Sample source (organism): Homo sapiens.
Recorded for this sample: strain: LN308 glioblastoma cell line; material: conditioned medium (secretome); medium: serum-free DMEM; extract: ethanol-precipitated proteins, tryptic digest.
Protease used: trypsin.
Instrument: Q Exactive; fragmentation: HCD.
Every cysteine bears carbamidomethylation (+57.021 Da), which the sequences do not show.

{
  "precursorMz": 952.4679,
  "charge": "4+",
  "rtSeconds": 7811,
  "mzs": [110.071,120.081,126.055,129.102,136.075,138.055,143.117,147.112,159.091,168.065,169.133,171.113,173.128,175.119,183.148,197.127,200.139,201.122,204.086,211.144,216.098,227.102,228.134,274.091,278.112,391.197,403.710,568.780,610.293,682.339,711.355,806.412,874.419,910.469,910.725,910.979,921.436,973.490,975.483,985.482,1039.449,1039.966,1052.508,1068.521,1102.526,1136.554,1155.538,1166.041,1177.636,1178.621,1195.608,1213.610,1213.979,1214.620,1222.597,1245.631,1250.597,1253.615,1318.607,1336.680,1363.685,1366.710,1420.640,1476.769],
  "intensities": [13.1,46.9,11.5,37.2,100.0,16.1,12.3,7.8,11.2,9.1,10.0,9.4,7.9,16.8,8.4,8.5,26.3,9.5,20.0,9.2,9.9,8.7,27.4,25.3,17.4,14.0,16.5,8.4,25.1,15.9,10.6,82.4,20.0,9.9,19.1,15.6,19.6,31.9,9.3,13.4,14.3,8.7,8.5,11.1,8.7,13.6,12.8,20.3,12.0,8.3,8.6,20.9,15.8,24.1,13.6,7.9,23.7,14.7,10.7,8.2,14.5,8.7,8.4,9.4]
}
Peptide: RFFPYYVYNIIGGLDEEGKGAVYSFDPVGSYQR
Estimated confidence: strong, 90%
Lower-ranked matches: none in contention
Mods: none
Precursor mass error: +0.2 ppm
Backbone bonds with an ion: 15 of 32
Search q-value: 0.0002
Protein's organism: Homo sapiens
Peaks accounted for: 175.12 [y1], 610.29 [y5], 806.41 [y7], 403.71 [y7²⁺], 921.44 [y8], 1068.52 [y9], 1155.54 [y10], 1318.61 [y11], 1166.04 [y22²⁺], 1222.60 [y23²⁺], 711.36 [b5], 874.42 [b6], 973.49 [b7], 1136.55 [b8], 568.78 [b8²⁺], 1250.60 [b9], 1363.69 [b10], 682.34 [b10²⁺], 1476.77 [b11], 1195.61 [b21²⁺], 143.12 [int(IG-CO)], 169.13 [int(PV-CO)], 171.11 [int(IG)], 197.13 [int(PV)], 200.14 [int(NI-CO)], 228.13 [int(NI)], 278.11 [int(YN)], 391.20 [int(YNI)], 120.08 [Imm-F], 136.08 [Imm-Y]